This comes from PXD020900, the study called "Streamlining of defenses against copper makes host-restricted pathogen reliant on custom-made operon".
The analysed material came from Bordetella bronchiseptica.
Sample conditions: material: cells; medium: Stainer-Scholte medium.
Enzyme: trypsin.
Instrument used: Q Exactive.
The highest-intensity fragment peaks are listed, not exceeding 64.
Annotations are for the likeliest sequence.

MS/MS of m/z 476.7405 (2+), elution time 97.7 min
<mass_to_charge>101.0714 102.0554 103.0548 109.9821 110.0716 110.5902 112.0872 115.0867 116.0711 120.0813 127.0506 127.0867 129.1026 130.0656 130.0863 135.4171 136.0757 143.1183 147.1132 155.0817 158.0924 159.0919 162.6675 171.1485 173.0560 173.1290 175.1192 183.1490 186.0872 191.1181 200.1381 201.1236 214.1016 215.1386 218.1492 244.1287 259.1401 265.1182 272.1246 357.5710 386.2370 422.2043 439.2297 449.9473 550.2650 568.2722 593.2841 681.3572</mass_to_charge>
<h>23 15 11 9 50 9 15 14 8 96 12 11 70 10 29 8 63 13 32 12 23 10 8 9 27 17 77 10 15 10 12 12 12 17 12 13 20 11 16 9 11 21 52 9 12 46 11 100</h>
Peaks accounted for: [(175.12, "y1"), (439.23, "y3"), (568.27, "y4"), (681.36, "y5"), (173.06, "b2"), (272.12, "b3"), (158.09, "y1-NH3"), (259.14, "y2-NH3"), (422.20, "y3-NH3"), (550.27, "y4-H2O"), (244.13, "a3"), (265.12, "internal YT"), (102.06, "immonium E"), (112.09, "immonium R-NH3"), (136.08, "immonium Y")]
Top hit: DGVLEYTR, near certain
Elemental formula: C41H65N11O15; Precursor error: +0.3 ppm; Intensity explained: 46%; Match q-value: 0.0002; Measured neutral mass: 951.466 Da; Order not fixed by the main ion series: D1-G2, Y6-T7